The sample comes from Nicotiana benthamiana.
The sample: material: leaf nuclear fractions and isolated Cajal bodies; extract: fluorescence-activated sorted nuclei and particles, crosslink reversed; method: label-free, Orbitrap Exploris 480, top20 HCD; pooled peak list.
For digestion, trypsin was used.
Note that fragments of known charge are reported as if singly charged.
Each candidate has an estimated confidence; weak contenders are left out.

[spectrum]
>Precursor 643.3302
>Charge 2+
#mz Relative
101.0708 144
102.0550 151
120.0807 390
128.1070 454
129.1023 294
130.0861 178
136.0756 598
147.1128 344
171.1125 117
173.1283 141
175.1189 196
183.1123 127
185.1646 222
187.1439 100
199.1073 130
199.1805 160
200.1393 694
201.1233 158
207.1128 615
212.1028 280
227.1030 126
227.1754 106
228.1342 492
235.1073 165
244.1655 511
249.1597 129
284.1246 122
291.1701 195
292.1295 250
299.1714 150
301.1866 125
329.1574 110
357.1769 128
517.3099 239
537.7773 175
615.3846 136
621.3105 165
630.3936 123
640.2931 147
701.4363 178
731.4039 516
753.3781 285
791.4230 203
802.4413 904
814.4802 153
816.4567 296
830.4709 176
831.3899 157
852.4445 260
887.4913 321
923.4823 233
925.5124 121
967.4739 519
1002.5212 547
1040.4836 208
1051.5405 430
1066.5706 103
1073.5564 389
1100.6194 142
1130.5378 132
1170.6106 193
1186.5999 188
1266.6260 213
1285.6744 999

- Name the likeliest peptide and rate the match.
  DPADADAILSAAR
Confidence in the match: 0.90

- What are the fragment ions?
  [(1002.5212, "y10+"), (1073.5564, "y11+"), (887.4913, "y9+"), (816.4567, "y8+"), (517.3099, "y5+"), (1040.4836, "b11+"), (175.1189, "y1+"), (1170.6106, "y12+"), (701.4363, "y7+"), (630.3936, "y6+"), (284.1246, "b3+")]